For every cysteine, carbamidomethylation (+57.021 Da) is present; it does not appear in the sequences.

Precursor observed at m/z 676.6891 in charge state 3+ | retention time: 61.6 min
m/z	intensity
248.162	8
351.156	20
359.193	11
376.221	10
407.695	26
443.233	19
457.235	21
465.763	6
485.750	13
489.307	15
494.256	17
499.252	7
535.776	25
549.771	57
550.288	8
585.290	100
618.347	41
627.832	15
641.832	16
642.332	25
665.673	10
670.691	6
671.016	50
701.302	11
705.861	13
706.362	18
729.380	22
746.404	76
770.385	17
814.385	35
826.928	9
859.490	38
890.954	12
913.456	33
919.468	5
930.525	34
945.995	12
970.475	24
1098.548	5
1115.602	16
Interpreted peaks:
248.162	y2 +TK
376.221	y3 +Q
489.307	y4 +L
618.347	y5 +E
746.404	y6 +Q
859.490	y7 +L
930.525	y8 +A
465.763	y8^2
1115.602	y10 +GQ
945.995	y16^2
457.235	b3 +HYR
701.302	b5 +ED
351.156	b5^2
814.385	b6 +L
407.695	b6^2
913.456	b7 +V
970.475	b8 +G
485.750	b8^2
1098.548	b9 +Q
549.771	b9^2
585.290	b10^2 +A
641.832	b11^2 +L
705.861	b12^2 +Q
770.385	b13^2 +E
826.928	b14^2 +L
890.954	b15^2 +Q
359.193	y3-NH3
729.380	y6-NH3
670.691	p-H2O^3
671.016	p-NH3^3
499.252	int(QELQ)
642.332	b11^2+i
706.362	b12^2+i
Top candidate: HYREDLVGQALQELQTK
Probability correct: 0.99
Molecular formula: C88H142N26O29
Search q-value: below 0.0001
Observed mass: 2027.045 Da
Order taken from the database: Y2-R3, E4-D5, T16-K17

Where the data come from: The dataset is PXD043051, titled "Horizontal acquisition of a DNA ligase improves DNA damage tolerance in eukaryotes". This sample is of Adineta vaga origin. Sample conditions: material: whole animal soluble protein extract. Cleaved with trypsin. MS/MS acquired on timsTOF Pro.